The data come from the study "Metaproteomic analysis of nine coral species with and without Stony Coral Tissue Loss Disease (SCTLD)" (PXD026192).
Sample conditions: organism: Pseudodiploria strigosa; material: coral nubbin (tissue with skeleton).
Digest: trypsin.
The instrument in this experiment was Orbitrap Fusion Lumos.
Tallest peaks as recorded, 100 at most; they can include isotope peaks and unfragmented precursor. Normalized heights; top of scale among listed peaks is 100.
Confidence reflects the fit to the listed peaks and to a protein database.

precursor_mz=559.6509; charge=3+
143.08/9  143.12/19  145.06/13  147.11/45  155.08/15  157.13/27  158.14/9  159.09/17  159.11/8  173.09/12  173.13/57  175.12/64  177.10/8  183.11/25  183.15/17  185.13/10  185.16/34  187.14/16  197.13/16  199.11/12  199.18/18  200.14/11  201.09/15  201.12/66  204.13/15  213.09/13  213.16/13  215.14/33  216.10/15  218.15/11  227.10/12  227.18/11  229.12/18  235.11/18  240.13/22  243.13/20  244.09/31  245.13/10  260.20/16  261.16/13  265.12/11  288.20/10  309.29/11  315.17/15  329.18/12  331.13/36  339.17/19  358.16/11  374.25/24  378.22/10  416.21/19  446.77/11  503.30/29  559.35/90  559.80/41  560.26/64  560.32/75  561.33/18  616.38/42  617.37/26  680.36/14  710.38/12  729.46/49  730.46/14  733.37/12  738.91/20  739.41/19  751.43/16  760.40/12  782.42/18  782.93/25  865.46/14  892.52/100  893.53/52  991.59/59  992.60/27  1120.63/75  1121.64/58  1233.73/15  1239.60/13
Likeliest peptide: LSGADIEVYLLEKAR (good, 90%)
Mods: none | Molecular formula: C75H125N19O24 | Calculated monoisotopic mass: 1675.9145 Da | Error: +9.8 ppm | Bond coverage: 12 of 14 | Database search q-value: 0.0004
Peak assignments:
| m/z | ion |
|---|---|
| 892.52 | y7 |
| 1120.63 | y9 |
| 201.12 | b2 |
| 175.12 | y1 |
| 991.59 | y8 |
| 1121.64 | y9 M+1 |
| 173.13 | a2 |
| 893.53 | y7 M+1 |
| 729.46 | y6 |
| 616.38 | y5 |
| 331.13 | internal SGAD |
| 215.14 | internal IE-CO |
| 244.09 | internal GAD |
| 503.30 | y4 |
| 992.60 | y8 M+1 |
| 617.37 | y10^2 |
| 183.11 | b2-H2O |
| 782.93 | y14^2 M+1 |
| 374.25 | y3 |
| 240.13 | b3-H2O |
| 243.13 | internal IE |
| 738.91 | y13^2 |
| 739.41 | y13^2 M+1 |
| 199.18 | internal LL-CO |
| 782.42 | y14^2 |
| 229.12 | internal DI |
| 216.10 | internal SGA |
| 1233.73 | y10 |
| 730.46 | y6 M+1 |
| 145.06 | internal SG |
| 329.18 | b4 |
| 227.18 | internal LL |
| 200.14 | internal KA |
| 446.77 | y7^2 |
| 358.16 | internal DIE |